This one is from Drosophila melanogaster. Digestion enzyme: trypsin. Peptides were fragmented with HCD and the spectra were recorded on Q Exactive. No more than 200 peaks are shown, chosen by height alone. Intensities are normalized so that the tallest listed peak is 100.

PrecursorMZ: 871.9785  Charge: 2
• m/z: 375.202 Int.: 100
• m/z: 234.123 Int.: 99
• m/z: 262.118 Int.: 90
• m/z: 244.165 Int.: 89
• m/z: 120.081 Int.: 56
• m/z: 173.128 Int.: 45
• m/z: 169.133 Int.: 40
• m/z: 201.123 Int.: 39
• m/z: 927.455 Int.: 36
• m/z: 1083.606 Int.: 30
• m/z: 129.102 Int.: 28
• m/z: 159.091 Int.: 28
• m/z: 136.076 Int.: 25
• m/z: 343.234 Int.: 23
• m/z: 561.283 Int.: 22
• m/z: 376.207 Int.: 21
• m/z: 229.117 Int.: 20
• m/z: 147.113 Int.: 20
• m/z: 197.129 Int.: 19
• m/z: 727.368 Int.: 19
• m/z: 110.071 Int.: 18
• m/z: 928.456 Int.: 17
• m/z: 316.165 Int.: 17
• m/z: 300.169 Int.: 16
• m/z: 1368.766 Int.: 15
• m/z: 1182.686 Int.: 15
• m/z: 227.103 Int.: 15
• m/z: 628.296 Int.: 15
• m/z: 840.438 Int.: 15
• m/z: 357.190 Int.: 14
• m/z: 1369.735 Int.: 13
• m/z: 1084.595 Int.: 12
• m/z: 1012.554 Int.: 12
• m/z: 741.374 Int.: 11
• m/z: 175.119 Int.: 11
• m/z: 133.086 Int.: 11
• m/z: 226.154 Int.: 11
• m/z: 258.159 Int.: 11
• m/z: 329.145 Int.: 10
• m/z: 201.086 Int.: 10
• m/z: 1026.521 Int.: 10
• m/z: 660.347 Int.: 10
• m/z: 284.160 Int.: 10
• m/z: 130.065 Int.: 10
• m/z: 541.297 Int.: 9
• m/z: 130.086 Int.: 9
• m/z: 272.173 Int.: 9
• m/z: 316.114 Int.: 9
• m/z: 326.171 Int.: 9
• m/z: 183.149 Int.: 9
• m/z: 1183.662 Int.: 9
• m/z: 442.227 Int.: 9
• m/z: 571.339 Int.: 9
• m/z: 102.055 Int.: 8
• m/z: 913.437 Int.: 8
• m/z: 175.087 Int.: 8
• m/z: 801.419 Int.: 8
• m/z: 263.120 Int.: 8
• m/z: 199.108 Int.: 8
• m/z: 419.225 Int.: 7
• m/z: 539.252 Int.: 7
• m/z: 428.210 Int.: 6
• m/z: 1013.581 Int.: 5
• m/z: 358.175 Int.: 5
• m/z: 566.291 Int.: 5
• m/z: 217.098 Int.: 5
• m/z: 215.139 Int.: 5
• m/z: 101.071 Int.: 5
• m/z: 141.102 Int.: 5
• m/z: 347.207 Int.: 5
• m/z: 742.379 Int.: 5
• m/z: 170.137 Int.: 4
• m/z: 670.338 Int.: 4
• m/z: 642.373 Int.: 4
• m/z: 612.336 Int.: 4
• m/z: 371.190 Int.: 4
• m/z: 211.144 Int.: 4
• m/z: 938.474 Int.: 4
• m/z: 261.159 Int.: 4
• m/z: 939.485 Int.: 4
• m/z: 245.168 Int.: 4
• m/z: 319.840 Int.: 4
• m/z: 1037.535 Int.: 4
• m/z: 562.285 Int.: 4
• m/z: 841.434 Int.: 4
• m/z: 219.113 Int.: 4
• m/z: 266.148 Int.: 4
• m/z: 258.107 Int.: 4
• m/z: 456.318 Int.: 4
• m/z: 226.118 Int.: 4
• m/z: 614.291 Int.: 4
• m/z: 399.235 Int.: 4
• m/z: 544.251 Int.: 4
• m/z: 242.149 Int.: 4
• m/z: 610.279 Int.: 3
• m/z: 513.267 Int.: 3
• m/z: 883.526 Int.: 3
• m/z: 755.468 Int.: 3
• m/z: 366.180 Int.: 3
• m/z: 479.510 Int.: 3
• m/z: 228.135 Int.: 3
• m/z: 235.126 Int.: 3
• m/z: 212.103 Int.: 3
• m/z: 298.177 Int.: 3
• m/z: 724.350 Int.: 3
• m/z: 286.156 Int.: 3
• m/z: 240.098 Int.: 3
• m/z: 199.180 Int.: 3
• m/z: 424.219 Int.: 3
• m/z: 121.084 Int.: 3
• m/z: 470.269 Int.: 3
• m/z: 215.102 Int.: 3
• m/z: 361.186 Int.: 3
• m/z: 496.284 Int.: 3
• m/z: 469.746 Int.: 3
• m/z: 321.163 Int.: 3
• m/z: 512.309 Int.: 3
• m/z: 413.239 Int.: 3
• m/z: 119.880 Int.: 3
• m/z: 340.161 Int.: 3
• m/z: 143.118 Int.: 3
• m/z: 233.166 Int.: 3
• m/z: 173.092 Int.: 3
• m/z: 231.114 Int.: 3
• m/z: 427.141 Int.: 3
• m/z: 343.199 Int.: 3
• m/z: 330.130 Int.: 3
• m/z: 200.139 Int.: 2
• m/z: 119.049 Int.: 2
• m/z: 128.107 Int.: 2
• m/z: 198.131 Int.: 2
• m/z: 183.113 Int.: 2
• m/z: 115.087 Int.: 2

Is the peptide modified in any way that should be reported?
None to report.

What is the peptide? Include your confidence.
NFIWVAEQLADIVPK (prob. 99%)

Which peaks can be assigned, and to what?
375.20 -> b3 | 234.12 -> a2 | 262.12 -> b2 | 244.17 -> y2 | 120.08 -> imm(F) | 169.13 -> internal-VP-CO | 201.12 -> internal-DI-CO | 1083.61 -> y10 | 129.10 -> y1-H2O | 159.09 -> imm(W) | 343.23 -> y3 | 561.28 -> b4 | 376.21 -> b3 iso1 | 229.12 -> internal-DI | 147.11 -> y1 | 197.13 -> internal-VP | 300.17 -> internal-IW | 1368.77 -> y12 | 1182.69 -> y11 | 357.19 -> b3-H2O | 1012.55 -> y9 | 226.15 -> y2-H2O | 258.16 -> internal-WV-CO | 329.15 -> internal-AEQ | 201.09 -> internal-AE | 660.35 -> b5 | 130.09 -> y1-NH3 | 442.23 -> internal-AEQL | 571.34 -> y5 | 102.06 -> imm(E) | 263.12 -> b2 iso1 | 358.18 -> b3-NH3 | 101.07 -> imm(Q) | 347.21 -> a3 | 170.14 -> internal-VP-CO iso1 | 642.37 -> y6 | 371.19 -> internal-EQL | 261.16 -> internal-FI | 245.17 -> y2 iso1 | 562.29 -> b4 iso1 | 258.11 -> internal-EQ | 456.32 -> y4 | 544.25 -> b4-NH3 | 242.15 -> internal-QL | 883.53 -> y8 | 755.47 -> y7 | 235.13 -> a2 iso1 | 286.16 -> internal-WV | 240.10 -> internal-EQ-H2O | 121.08 -> imm(F) iso1 | 413.24 -> internal-LADI | 233.17 -> internal-FI-CO | 173.09 -> internal-AE-CO | 198.13 -> internal-VP iso1

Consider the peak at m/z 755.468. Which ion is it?
That's y7 at m/z 755.468, in other words the last 7 residues (LADIVPK), charge 1+.